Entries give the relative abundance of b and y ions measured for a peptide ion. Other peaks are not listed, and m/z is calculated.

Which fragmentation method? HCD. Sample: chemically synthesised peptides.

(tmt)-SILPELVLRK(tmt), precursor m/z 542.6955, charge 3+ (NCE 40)
266.692 2 y(2)^2+
317.202 24 b(1)
323.234 3 y(3)^2+
372.768 3 y(4)^2+
376.276 34 y(1)
429.310 42 y(5)^2+
430.286 38 b(2)
532.377 3 y(2)
542.358 43 y(7)^2+
543.370 100 b(3)
598.900 16 y(8)^2+
625.905 5 b(9)^2+
640.423 2 b(4)
645.461 3 y(3)
655.442 8 y(9)^2+
744.529 2 y(4)
769.466 53 b(5)
857.613 4 y(5)
882.550 20 b(6)
981.618 6 b(7)
986.656 3 y(6)
1083.709 40 y(7)
1094.702 2 b(8)
1196.793 4 y(8)

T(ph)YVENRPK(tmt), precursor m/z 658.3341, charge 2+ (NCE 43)
372.240 40 y(4)^2+
376.276 21 y(1)
436.761 6 y(5)^2+
473.328 100 y(2)
486.295 7 y(6)^2+
567.827 54 y(7)^2+
743.473 5 y(4)
872.515 9 y(5)
971.584 9 y(6)

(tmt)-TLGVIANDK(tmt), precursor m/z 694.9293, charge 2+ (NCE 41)
331.218 71 b(1)
376.276 87 y(1)
395.237 1 y(5)^2+
444.302 32 b(2)
491.303 14 y(2)
501.323 100 b(3)
600.392 73 b(4)
605.346 20 y(3)
676.383 34 y(4)
713.476 26 b(5)
784.513 11 b(6)
789.467 18 y(5)
888.535 3 y(6)
898.556 4 b(7)
945.557 12 y(7)
1013.583 6 b(8)
1058.641 6 y(8)

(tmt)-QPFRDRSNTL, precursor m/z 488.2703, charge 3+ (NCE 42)
120.081 4 imm F
132.102 21 y(1)
233.150 8 y(2)
358.229 100 b(1)
379.729 6 b(4)^2+
431.230 2 y(7)^2+
437.243 17 b(5)^2+
455.282 2 b(2)
515.293 2 b(6)^2+
553.291 16 y(9)^2+
558.809 10 b(7)^2+
590.326 9 y(5)
602.350 8 b(3)
615.831 2 b(8)^2+
705.353 8 y(6)
873.478 2 b(5)